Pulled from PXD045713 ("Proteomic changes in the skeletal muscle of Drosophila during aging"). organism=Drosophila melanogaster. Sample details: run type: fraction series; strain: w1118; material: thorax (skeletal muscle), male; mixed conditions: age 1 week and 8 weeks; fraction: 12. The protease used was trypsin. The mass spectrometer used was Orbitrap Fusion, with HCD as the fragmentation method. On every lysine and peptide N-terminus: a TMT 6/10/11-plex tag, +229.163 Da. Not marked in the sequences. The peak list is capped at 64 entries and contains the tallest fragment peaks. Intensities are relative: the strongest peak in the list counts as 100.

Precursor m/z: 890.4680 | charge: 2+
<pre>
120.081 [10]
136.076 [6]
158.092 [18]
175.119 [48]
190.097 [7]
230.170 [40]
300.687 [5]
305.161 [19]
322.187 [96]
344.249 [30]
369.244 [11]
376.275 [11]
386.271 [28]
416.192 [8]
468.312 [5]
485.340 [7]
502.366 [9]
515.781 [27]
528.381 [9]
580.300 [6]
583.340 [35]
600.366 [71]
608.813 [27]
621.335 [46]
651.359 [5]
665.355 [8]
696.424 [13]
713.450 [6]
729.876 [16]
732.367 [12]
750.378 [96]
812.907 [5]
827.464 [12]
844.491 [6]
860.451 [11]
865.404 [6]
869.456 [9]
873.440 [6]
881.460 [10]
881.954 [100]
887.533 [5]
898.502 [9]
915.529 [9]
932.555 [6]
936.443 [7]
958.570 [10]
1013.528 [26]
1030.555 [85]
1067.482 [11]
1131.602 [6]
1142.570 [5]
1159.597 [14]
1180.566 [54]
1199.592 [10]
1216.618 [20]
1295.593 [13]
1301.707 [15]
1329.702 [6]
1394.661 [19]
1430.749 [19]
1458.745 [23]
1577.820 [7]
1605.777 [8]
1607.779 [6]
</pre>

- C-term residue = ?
  Arginine [R].

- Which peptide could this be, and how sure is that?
  RVDLMADEGIEFR
How sure: 99%

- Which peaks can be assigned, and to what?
  120.08 -> imm. F; 158.09 -> y1-17; 175.12 -> y1; 230.17 -> whole tag; 305.16 -> y2-17; 322.19 -> y2; 386.27 -> b1; 468.31 -> b2-17; 485.34 -> b2; 515.78 -> b7^2+; 580.30 -> b8^2+; 583.34 -> b3-17; 600.37 -> b3; 608.81 -> b9^2+; 621.34 -> y5; 665.36 -> b10^2+; 696.42 -> b4-17; 713.45 -> b4; 729.88 -> b11^2+; 732.37 -> y6-18; 750.38 -> y6; 827.46 -> b5-17; 844.49 -> b5; 865.40 -> y7; 881.46 -> precursor-18^2+; 881.95 -> precursor-17^2+; 887.53 -> a6; 898.50 -> b6-17; 915.53 -> b6; 936.44 -> y8; 1013.53 -> b7-17; 1030.56 -> b7; 1067.48 -> y9; 1131.60 -> a8; 1142.57 -> b8-17; 1159.60 -> b8; 1180.57 -> y10; 1199.59 -> b9-17; 1216.62 -> b9; 1295.59 -> y11; 1301.71 -> a10; 1329.70 -> b10; 1394.66 -> y12; 1430.75 -> a11; 1458.75 -> b11

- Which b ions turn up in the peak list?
  b1, b2, b3, b4, b5, b6, b7, b8, b9, b10 and b11.

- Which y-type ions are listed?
  y1, y2, y5, y6, y7, y8, y9, y10, y11 and y12.